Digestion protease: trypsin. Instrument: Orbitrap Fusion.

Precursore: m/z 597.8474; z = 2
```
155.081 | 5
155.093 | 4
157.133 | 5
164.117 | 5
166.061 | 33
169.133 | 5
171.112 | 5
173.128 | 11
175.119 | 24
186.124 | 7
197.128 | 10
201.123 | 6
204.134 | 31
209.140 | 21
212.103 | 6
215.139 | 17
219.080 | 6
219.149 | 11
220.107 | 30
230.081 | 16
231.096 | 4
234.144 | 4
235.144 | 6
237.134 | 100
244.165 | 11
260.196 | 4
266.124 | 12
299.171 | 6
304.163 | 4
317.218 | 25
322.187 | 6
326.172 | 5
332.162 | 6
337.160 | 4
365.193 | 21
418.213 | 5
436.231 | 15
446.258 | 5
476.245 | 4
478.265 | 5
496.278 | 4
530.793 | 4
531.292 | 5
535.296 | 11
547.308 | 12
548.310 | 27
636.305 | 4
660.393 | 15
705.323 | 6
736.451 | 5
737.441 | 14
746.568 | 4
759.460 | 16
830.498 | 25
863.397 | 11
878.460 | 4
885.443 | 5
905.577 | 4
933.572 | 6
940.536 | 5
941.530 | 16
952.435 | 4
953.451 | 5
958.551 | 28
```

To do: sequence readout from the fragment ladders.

The uncharged mass of the precursor at m/z 597.8474 (2+) is 1193.680 Da.

y ladder, starting at 19.018 for water plus a proton, read from the C-terminus:
y2 204.134: +185.116 = a gap that could be G + K
y3 317.218: +113.084 = L/I
y4 446.258: +129.040 = E
y5 547.308: +101.050 = T
y6 660.393: +113.085 = L/I
y7 759.460: +99.067 = V
y8 830.498: +71.038 = A
y9 958.551: +128.053 = Q
Last y ion to whole peptide (MH+): 236.14 = a gap that could be H + V

From a start of one proton (1.007), the b ions read from the N-terminal end:
b2 237.134: +236.127 = a gap that could be H + V
b3 365.193: +128.059 = Q
b4 436.231: +71.038 = A
b5 535.296: +99.065 = V
b? 878.460: +343.164 = residues left unassigned
MH+ - H2O - last b ion: 298.22 = residues left unassigned

Together the steps give {236.127}QAVLTEL{185.116}, with each open stretch written as its mass. L is written for L/I.

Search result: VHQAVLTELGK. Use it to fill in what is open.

236.127: VH, 236.127 by calculation
185.116: GK, 185.116 by calculation
The whole peptide comes to 1193.677 Da, against 1193.680 measured.

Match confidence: confident, 99%
Assignments: 204.134 -> y2 +GK, 317.218 -> y3 +L, 446.258 -> y4 +E, 547.308 -> y5 +T, 660.393 -> y6 +L, 759.460 -> y7 +V, 830.498 -> y8 +A, 958.551 -> y9 +Q, 548.310 -> y10++ +H, 237.134 -> b2 +VH, 365.193 -> b3 +Q, 436.231 -> b4 +A, 535.296 -> b5 +V, 878.460 -> b8 +LTE, 496.278 -> b9++ +L, 186.124 -> y2-H2O, 322.187 -> y6-NH3++, 940.536 -> y9-H2O, 941.530 -> y9-NH3, 418.213 -> b4-H2O, 209.140 -> a2, 171.112 -> int(AV), 197.128 -> int(LT-H2O), 215.139 -> int(LT), 231.096 -> int(TE), 266.124 -> int(HQ), 299.171 -> int(QAV), 337.160 -> int(HQA)